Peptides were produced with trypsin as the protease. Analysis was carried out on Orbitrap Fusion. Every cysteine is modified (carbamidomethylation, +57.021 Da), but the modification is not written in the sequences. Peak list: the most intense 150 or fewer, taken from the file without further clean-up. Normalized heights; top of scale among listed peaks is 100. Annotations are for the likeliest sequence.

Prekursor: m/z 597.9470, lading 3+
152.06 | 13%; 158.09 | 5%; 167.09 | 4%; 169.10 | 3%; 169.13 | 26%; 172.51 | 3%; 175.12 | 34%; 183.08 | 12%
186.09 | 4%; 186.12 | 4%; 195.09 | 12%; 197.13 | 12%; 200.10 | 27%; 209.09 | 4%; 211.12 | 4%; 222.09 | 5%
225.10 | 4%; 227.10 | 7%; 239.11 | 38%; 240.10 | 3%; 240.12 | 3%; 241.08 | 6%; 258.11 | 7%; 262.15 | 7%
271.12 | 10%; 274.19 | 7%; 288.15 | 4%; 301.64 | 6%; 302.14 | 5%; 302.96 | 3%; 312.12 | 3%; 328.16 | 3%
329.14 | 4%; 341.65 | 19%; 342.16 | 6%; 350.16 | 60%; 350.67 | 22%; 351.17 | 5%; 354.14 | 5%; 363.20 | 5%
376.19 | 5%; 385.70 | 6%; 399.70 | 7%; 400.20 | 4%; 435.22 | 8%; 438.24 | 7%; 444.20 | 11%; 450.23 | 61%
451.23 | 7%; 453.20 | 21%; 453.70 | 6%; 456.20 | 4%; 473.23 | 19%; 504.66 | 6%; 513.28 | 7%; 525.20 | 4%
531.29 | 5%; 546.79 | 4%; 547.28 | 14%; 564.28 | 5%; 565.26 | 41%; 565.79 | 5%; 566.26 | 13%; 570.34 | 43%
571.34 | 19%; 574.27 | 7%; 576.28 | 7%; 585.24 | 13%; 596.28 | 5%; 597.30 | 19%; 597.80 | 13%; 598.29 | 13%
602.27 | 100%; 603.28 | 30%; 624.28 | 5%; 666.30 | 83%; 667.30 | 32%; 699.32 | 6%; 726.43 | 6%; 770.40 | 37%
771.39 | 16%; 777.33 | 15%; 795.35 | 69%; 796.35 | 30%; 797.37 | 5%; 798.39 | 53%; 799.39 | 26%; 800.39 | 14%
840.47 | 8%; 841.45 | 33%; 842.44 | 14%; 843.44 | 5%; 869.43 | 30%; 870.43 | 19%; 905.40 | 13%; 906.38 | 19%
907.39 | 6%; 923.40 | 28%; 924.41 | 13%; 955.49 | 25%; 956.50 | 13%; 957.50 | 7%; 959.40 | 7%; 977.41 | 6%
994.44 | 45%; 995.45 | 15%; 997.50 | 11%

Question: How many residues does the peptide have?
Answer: 16 residues.

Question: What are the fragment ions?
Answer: b5 = 602.27, y6 = 666.30, y7 = 795.35, y4 = 450.23, b6 2+ = 350.16, b7 = 798.39, y9 = 994.44, y5 = 565.26, a7 = 770.40, y1 = 175.12, y6 13C = 667.30, b5 13C = 603.28, y7 13C = 796.35, b8 = 869.43, y8 = 923.40, int. AQ = 200.10, b7 13C = 799.39, int. PV-CO = 169.13, b6 2+ 13C = 350.67, y8-H2O 2+ = 453.20, b8 13C = 870.43, b4 = 473.23, b6-NH3 2+ = 341.65, y8-NH3 = 906.38, y9 13C = 995.45, y7-H2O = 777.33, b7 13C2 = 800.39, y5 13C = 566.26, y8-H2O = 905.40, b5-NH3 = 585.24, y8 13C = 924.41, int. PV = 197.13, b9 = 997.50, b2-NH3 = 271.12, b8 2+ = 435.22, y2 = 262.15, a5 = 574.27, int. EP = 227.10, b7 2+ = 399.70, int. QE = 258.11, y4 13C = 451.23, y9-NH3 = 977.41, b6-NH3 2+ 13C = 342.16, b5 2+ = 301.64, y8-NH3 13C = 907.39, b6 = 699.32, y1-NH3 = 158.09, y3 = 363.20, b6 2+ 13C2 = 351.17, b7 2+ 13C = 400.20, int. GQ = 186.09, int. EP-H2O = 209.09, b2 = 288.15, int. AQE = 329.14, b4-NH3 = 456.20, int. QE-H2O = 240.10

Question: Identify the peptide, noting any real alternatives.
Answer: MRGQEPVAQETDSTSR
Match probability: 0.99
Likely also present: THDNGVPIANR [z=2] - b2 = 239.11, b3 = 354.14, b5 = 525.20, y5 = 570.34, y7 = 726.43, y9 = 955.49